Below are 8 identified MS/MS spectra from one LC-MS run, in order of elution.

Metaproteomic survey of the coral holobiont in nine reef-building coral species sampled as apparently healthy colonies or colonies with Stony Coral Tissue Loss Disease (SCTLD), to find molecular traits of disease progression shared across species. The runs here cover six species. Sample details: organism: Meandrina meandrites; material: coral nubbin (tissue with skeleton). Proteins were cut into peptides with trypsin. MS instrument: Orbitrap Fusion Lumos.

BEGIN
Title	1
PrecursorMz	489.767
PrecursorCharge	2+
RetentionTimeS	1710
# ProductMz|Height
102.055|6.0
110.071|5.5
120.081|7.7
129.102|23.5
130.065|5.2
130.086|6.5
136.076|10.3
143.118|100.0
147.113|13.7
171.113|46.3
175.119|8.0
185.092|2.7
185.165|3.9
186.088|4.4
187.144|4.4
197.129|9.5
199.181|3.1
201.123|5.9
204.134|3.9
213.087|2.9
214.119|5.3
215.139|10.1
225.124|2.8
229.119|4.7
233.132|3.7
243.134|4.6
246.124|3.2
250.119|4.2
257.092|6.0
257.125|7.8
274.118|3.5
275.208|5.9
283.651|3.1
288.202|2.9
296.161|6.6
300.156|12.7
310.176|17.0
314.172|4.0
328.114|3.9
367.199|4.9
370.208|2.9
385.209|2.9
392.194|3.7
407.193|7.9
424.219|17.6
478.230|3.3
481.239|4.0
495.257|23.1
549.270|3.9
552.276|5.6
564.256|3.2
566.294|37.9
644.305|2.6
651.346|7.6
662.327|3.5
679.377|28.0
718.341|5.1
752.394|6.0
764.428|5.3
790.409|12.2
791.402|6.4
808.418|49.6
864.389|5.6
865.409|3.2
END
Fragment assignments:
147.113: y1 +K
310.176: y2 +Y
424.219: y3 +N
495.257: y4 +A
566.294: y5 +A
283.651: y5^2
679.377: y6 +L
808.418: y7 +E
171.113: b2 +AV
300.156: b3 +E
129.102: y1-H2O
130.086: y1-NH3
407.193: y3-NH3
478.230: y4-NH3
549.270: y5-NH3
790.409: y7-H2O
651.346: b7-H2O
143.118: a2
186.088: int AN
201.123: int VE-CO
215.139: int EL-CO
225.124: int EL-H2O
229.119: int VE
243.134: int EL
257.125: int AAN
296.161: int ELA-H2O
314.172: int ELA
370.208: int LAAN
385.209: int ELAA
102.055: immonium E
136.076: immonium Y
First choice: AVELAANYK
Estimated confidence: confident, 99%
Elemental formula: C44H71N11O14; Matched intensity: 76%; Observed mass: 977.519 Da

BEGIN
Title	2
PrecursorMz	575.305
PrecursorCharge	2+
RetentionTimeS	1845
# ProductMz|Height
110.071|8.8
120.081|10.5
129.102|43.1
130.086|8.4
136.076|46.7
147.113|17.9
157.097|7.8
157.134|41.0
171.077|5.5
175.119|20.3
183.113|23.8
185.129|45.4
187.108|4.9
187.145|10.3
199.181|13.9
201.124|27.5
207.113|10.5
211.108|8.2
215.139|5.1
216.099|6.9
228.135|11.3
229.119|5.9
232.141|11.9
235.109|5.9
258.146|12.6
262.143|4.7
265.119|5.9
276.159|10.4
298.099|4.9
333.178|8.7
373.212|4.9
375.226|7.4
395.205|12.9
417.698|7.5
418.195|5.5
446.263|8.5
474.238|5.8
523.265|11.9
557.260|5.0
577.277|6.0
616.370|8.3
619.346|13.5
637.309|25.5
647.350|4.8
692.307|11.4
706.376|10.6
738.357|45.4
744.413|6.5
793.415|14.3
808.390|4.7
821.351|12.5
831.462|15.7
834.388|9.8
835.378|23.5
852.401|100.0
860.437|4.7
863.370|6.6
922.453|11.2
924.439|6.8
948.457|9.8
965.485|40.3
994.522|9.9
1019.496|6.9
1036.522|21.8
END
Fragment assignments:
175.119: y1 +R
232.141: y2 +G
395.205: y3 +Y
523.265: y4 +Q
637.309: y5 +N
738.357: y6 +T
852.401: y7 +N
965.485: y8 +I
1036.522: y9 +A
185.129: b2 +LA
834.388: y7-H2O
835.378: y7-NH3
417.698: y7-H2O^2
418.195: y7-NH3^2
948.457: y8-NH3
474.238: y8-H2O^2
1019.496: y9-NH3
157.134: a2
216.099: int NT
228.135: int IN
136.076: immonium Y
First choice: LAINTNQYGR
Estimated confidence: confident, 99%
Elemental formula: C49H80N16O16; Matched intensity: 54%; Observed mass: 1148.595 Da

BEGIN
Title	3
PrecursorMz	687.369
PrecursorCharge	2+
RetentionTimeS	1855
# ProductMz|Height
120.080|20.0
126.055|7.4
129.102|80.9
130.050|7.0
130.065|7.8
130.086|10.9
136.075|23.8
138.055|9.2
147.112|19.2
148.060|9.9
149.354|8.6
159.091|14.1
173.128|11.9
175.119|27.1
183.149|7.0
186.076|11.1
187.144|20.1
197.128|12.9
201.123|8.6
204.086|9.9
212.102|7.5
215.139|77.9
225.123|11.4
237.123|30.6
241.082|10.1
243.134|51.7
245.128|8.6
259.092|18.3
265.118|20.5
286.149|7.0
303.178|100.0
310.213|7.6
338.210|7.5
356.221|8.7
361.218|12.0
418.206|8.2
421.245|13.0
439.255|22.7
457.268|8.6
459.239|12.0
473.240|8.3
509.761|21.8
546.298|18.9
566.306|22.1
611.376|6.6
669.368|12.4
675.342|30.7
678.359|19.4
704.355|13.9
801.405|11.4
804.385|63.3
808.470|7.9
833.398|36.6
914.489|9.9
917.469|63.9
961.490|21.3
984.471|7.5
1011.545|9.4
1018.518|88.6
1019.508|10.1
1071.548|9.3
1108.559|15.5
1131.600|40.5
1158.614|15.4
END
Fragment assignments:
175.119: y1 +R
303.178: y2 +Q
418.206: y3 +D
546.298: y4 +K
675.342: y5 +E
804.385: y6 +E
917.469: y7 +L
459.239: y7^2
1018.518: y8 +T
509.761: y8^2
1131.600: y9 +L
566.306: y9^2
243.134: b2 +EL
356.221: b3 +L
457.268: b4 +T
1071.548: b9
286.149: y2-NH3
225.123: b2-H2O
338.210: b3-H2O
439.255: b4-H2O
215.139: a2
678.359: precursor-H2O^2
241.082: int EE-H2O
259.092: int EE
First choice: ELLTLEEKDQR
Estimated confidence: confident, 99%
Elemental formula: C58H100N16O22; Matched intensity: 56%; Observed mass: 1372.723 Da

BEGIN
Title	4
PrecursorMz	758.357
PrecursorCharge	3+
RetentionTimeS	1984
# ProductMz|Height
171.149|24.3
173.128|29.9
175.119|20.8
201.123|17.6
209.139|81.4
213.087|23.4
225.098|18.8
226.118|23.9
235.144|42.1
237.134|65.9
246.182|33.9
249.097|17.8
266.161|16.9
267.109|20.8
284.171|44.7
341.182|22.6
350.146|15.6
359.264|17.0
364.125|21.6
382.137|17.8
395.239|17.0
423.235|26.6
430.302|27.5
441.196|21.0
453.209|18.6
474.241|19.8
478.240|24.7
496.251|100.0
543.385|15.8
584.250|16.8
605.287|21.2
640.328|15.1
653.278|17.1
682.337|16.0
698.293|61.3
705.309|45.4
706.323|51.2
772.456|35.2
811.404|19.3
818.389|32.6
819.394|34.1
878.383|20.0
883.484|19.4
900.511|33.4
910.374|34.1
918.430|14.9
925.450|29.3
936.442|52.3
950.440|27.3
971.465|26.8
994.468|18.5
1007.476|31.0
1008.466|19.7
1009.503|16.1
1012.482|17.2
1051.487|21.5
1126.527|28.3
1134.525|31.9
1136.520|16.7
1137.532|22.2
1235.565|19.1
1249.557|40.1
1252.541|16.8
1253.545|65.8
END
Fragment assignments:
284.171: y2 +HK
496.251: y4 +PD
936.442: y8
1007.476: y9 +A
1136.520: y10 +E
237.134: b2 +HV
453.209: b4 +TD
584.250: b5 +M
698.293: b6 +N
910.374: b8 +PD
1137.532: b10 +KV
266.161: y2-H2O
478.240: y4-H2O
918.430: y8-H2O
1249.557: b11-NH3
209.139: a2
341.182: int PDK
350.146: int PDH
441.196: int PDLD
640.328: int PDKVEA
653.278: int PDLDPD
First choice: HVTDMNPDKVEAPDLDPDHK
Estimated confidence: confident, 99%
Elemental formula: C96H149N27O35S; Matched intensity: 40%; Observed mass: 2272.049 Da

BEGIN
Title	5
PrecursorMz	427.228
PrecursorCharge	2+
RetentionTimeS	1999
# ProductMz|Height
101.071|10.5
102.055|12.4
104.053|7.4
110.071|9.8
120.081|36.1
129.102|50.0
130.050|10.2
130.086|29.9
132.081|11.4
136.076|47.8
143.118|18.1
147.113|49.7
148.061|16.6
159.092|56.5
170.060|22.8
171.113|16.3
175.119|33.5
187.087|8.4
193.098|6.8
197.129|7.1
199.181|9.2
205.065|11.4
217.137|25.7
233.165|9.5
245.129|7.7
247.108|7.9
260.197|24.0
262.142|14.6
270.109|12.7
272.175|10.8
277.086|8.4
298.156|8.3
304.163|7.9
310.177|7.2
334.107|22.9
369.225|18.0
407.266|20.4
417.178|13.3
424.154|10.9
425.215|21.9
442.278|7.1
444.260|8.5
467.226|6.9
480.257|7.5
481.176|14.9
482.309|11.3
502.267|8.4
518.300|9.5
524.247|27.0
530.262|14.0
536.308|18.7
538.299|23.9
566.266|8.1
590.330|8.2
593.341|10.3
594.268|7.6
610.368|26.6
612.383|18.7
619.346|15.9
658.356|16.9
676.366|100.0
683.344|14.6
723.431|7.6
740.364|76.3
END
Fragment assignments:
147.113: y1 +K
260.197: y2 +L
407.266: y3 +F
536.308: y4 +E
683.344: y5 +M(ox)
740.364: y6 +G
171.113: b2 +LG
129.102: y1-H2O
130.086: y1-NH3
518.300: y4-H2O
619.346: y5-CH4SO
676.366: y6-CH4SO
530.262: b5-CH4SO
143.118: a2
334.107: int GM(ox)E
424.154: int M(ox)EF
481.176: int GM(ox)EF
102.055: immonium E
104.053: immonium M
120.081: immonium F
First choice: LGM(ox)EFLK
Estimated confidence: confident, 99%
Elemental formula: C39H64N8O11S; Matched intensity: 47%; Observed mass: 852.441 Da
Likely also present: KPFAVDVGYER [z=3] - y1 175.119, y2 304.163, b4 444.260, y3 467.226, y4 524.247, b6 658.356

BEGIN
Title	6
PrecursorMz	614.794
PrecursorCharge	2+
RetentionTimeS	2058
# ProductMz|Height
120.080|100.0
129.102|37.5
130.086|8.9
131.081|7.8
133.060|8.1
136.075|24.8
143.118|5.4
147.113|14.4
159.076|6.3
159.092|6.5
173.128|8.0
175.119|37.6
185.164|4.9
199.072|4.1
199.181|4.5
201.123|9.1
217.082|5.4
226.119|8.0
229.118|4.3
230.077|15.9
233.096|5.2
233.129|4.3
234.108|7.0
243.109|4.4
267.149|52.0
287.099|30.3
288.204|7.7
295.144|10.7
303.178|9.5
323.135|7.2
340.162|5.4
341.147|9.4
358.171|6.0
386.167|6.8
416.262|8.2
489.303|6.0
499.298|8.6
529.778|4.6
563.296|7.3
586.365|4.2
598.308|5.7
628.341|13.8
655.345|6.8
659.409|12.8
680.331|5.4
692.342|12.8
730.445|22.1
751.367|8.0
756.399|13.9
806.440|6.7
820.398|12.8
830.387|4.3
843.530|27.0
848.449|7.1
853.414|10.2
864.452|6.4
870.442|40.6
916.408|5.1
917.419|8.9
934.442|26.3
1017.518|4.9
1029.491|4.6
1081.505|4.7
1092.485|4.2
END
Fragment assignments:
175.119: y1 +R
303.178: y2 +Q
416.262: y3 +L
563.296: y4 +M(ox)
692.342: y5 +E
820.398: y6 +Q
934.442: y7 +N
1081.505: y8 +F
295.144: b2 +FF
499.298: y4-CH4SO
628.341: y5-CH4SO
756.399: y6-CH4SO
870.442: y7-CH4SO
917.419: y7-NH3
1017.518: y8-CH4SO
267.149: a2
120.080: immonium F
First choice: FFNQEM(ox)LQR
Estimated confidence: confident, 99%
Elemental formula: C54H81N15O16S; Matched intensity: 46%; Observed mass: 1227.573 Da

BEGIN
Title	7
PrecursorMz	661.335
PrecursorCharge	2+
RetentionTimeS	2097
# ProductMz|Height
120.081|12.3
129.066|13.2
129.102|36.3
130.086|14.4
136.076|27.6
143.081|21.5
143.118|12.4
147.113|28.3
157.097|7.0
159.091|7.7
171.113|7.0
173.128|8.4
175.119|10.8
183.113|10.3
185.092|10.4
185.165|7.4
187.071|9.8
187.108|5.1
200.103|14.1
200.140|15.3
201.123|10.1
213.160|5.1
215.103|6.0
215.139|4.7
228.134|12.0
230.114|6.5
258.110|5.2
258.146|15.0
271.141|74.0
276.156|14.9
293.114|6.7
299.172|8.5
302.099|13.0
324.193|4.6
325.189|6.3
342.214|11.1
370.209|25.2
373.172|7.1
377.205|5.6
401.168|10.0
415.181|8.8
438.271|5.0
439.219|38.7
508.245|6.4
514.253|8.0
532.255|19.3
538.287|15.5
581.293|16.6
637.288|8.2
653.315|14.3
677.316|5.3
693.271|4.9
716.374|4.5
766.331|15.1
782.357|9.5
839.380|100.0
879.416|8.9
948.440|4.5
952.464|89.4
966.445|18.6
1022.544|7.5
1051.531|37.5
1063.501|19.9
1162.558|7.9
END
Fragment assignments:
147.113: y1 +K
276.156: y2 +E
439.219: y3 +Y
538.287: y4 +V
653.315: y5 +D
782.357: y6 +E
839.380: y7 +G
952.464: y8 +L
1051.531: y9 +V
143.081: b2 +AA
271.141: b3 +Q
370.209: b4 +V
129.102: y1-H2O
130.086: y1-NH3
258.146: y2-H2O
1162.558: y10-NH3
581.293: y10-H2O^2
342.214: a4
143.118: int LG-CO
171.113: int LG
185.165: int VL-CO
187.071: int GE
187.108: int DV-CO
200.103: int AQ
200.140: int QV-CO
213.160: int VL
215.103: int DV
228.134: int QV
293.114: int YE
299.172: int AQV
302.099: int GED
401.168: int GEDV
415.181: int LGED
136.076: immonium Y
First choice: AAQVLGEDVYEK
Estimated confidence: confident, 99%
Elemental formula: C58H92N14O21; Matched intensity: 73%; Observed mass: 1320.655 Da

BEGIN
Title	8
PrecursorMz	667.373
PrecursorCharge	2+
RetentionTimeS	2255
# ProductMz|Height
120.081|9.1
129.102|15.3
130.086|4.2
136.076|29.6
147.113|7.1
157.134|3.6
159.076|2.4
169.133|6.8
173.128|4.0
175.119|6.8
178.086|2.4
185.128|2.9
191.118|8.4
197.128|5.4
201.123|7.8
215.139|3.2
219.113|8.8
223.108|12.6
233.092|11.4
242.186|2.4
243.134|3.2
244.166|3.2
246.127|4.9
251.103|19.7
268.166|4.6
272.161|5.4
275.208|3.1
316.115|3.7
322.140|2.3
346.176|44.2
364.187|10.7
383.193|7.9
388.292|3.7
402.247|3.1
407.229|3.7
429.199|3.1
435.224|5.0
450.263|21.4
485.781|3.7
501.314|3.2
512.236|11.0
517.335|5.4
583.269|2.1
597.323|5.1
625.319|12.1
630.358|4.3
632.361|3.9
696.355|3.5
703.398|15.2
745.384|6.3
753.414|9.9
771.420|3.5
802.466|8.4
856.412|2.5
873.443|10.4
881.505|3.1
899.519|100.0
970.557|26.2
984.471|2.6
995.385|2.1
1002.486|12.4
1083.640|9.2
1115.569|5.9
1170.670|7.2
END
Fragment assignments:
147.113: y1 +K
275.208: y2 +K
388.292: y3 +L
517.335: y4 +E
632.361: y5 +D
703.398: y6 +A
802.466: y7 +V
899.519: y8 +P
450.263: y8^2
970.557: y9 +A
485.781: y9^2
1083.640: y10 +L
1170.670: y11 +S
251.103: b2 +YS
364.187: b3 +L
435.224: b4 +A
129.102: y1-H2O
130.086: y1-NH3
881.505: y8-H2O
233.092: b2-H2O
346.176: b3-H2O
223.108: a2
407.229: a4
157.134: int LA-CO
169.133: int PV-CO
173.128: int SL-CO
185.128: int LA
197.128: int PV
201.123: int SL
215.139: int EL-CO
242.186: int LK
243.134: int EL
268.166: int APV
272.161: int SLA
316.115: int ADE
383.193: int PVAD
429.199: int ADEL
512.236: int PVADE
625.319: int PVADEL
136.076: immonium Y
First choice: YSLAPVADELKK
Estimated confidence: confident, 99%
Elemental formula: C61H100N14O19; Matched intensity: 79%; Observed mass: 1332.731 Da